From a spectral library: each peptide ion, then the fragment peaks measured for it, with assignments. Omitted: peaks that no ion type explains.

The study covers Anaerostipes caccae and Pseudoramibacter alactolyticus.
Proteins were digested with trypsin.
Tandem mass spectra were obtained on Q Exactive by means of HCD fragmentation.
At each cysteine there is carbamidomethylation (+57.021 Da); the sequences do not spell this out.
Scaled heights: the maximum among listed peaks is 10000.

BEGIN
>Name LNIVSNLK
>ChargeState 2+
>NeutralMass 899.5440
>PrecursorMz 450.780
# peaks
72.081	1245 (Imm-V)
84.081	770 (Imm-K-NH3)
86.097	10000 (Imm-L/I)
87.056	410 (Imm-N)
129.102	803 (y1-H2O)
130.087	225 (y1-NH3)
147.113	658 (y1)
185.165	288 (int(IV-CO))
187.109	115 (int(VS))
200.139	1136 (a2)
202.083	558 (int(SN))
211.108	948 (b2-NH3)
213.160	313 (int(IV))
228.134	3459 (b2)
260.197	506 (y2)
301.151	258 (int(VSN))
315.166	190 (int(SNL))
327.204	126 (int(NIV))
341.218	302 (b3)
357.212	200 (y3-NH3)
374.241	305 (y3)
414.233	352 (int(NIVS))
444.245	160 (y4-NH3)
461.272	2433 (y4)
527.323	122 (b5)
560.341	2267 (y5)
673.425	1527 (y6)
787.468	1013 (y7)
END
Confidence: 0.99

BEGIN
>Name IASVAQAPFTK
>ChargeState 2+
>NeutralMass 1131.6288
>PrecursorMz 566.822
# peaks
84.045	185 (Imm-Q-NH3)
84.081	1020 (Imm-K-NH3)
86.097	10000 (Imm-L/I)
101.071	302 (Imm-Q)
120.081	822 (Imm-F)
129.103	1299 (y1-H2O)
130.086	414 (y1-NH3)
141.103	479 (int(AP-CO))
147.112	703 (y1)
157.134	3784 (a2)
159.076	302 (int(AS))
159.113	1899 (int(SV-CO))
169.098	289 (int(AP))
171.113	206 (int(VA))
185.128	4126 (b2)
187.108	945 (int(SV))
200.102	644 (int(AQ))
217.133	254 (int(PF-CO))
230.151	342 (y2-H2O)
240.134	637 (int(ASV-H2O))
245.128	234 (int(PF))
248.160	927 (y2)
254.150	1793 (b3-H2O)
258.145	590 (int(ASV))
271.140	298 (int(AQA))
272.160	1236 (b3)
329.182	255 (int(ASVA))
346.176	512 (int(PFT))
353.216	401 (b4-H2O)
368.193	193 (int(AQAP))
395.230	272 (y3)
417.211	223 (int(APFT))
474.267	282 (y4-H2O)
492.282	4297 (y4)
545.307	177 (y5-H2O)
563.318	1829 (y5)
674.352	674 (y6-NH3)
691.379	1115 (y6)
762.414	3579 (y7)
861.486	759 (y8)
948.516	2646 (y9)
1019.549	992 (y10)
END
Confidence: 0.99

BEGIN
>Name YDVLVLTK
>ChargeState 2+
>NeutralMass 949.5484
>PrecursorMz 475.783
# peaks
72.081	3655 (Imm-V)
74.061	381 (Imm-T)
84.081	1112 (Imm-K-NH3)
86.097	3196 (Imm-L/I)
129.102	1361 (y1-H2O)
130.086	465 (y1-NH3)
136.076	10000 (Imm-Y)
147.113	1140 (y1)
185.165	703 (int(VL-CO))
187.108	212 (int(DV-CO))
187.144	248 (int(LT-CO))
213.160	1080 (int(VL))
215.102	298 (int(DV))
215.139	299 (int(LT))
230.150	247 (y2-H2O)
248.161	1329 (y2)
251.102	1840 (a2)
279.098	1915 (b2)
312.228	631 (int(VLV))
314.205	182 (int(VLT))
328.186	1176 (int(DVL))
361.242	1370 (y3)
378.165	347 (b3)
427.254	631 (int(DVLV))
460.312	1213 (y4)
573.397	1268 (y5)
672.465	1504 (y6)
787.493	1283 (y7)
END
Confidence: 0.99

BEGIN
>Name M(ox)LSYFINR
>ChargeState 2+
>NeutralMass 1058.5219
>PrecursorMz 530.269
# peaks
86.097	10000 (Imm-L/I)
87.056	356 (Imm-N)
104.053	2013 (Imm-M)
120.081	3335 (Imm-F)
136.076	2007 (Imm-Y)
158.093	348 (y1-NH3)
175.119	1357 (y1)
183.113	715 (int(LS-H2O))
197.129	1505 (b2-CH4SO)
201.123	936 (int(LS))
223.108	415 (int(SY-CO))
233.132	2710 (a2)
251.104	306 (int(SY))
261.127	850 (b2)
272.134	682 (y2-NH3)
289.162	475 (y2)
330.149	382 (b3-H2O)
398.170	406 (int(SYF))
402.245	910 (y3)
549.318	1249 (y4)
712.381	1019 (y5)
799.409	3176 (y6)
912.487	350 (y7)
END
Confidence: 0.99